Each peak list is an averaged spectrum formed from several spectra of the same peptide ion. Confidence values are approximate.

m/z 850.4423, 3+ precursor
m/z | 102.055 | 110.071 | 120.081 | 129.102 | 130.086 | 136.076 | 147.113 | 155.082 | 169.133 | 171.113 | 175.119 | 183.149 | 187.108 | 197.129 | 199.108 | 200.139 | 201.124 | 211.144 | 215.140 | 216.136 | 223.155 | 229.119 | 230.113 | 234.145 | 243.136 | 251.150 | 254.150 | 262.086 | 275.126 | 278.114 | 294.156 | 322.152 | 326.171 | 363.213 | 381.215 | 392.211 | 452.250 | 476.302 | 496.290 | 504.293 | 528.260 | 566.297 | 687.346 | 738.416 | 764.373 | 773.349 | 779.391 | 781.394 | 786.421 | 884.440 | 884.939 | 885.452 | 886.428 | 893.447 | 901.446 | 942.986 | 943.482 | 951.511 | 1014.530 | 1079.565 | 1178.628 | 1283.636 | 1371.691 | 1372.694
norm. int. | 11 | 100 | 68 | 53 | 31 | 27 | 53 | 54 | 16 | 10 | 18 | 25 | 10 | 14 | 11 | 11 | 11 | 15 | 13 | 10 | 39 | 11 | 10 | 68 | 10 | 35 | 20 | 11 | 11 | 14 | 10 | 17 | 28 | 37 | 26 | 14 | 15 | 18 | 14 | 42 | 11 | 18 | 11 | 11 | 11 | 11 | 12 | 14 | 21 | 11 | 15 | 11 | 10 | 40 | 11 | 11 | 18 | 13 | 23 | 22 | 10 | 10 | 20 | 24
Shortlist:
* PGVHIYNLGAGVGNSVLDVVNAFSK and a sodium ion in place of a proton (+21.982 Da), position not fixed by the fragments - 0.99
Protein: UDP-glucose 4-epimerase (galE, P09147) | Residues: 254-278 | Organism: Escherichia coli
Labelled peaks: 110.071 = Imm-H, 234.145 = y2, 120.081 = Imm-F, 155.082 = b2, 147.113 = y1, 129.102 = y1-H2O, 504.293 = b5, 893.447 = b18++, 223.155 = HI-CO internal, 251.150 = HI internal, 130.086 = y1-NH3, 136.076 = Imm-Y, 381.215 = y3, 1372.694 = y13 isotope, 1014.530 = y9, 1079.565 = b11, 1371.691 = y13, 254.150 = b3, 566.297 = y5, 476.302 = a5, 943.482 = b19++ isotope, 452.250 = y4, 278.114 = YN internal, 781.394 = b7, 951.511 = b9, 528.260 = HIYN internal, 901.446 = y8, 942.986 = b19++, 216.136 = y2-H2O, 171.113 = LG internal, 294.156 = GVH internal, 187.108 = SV internal, 1178.628 = b12

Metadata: The sample material stems from Escherichia coli. Fragmentation mode: HCD.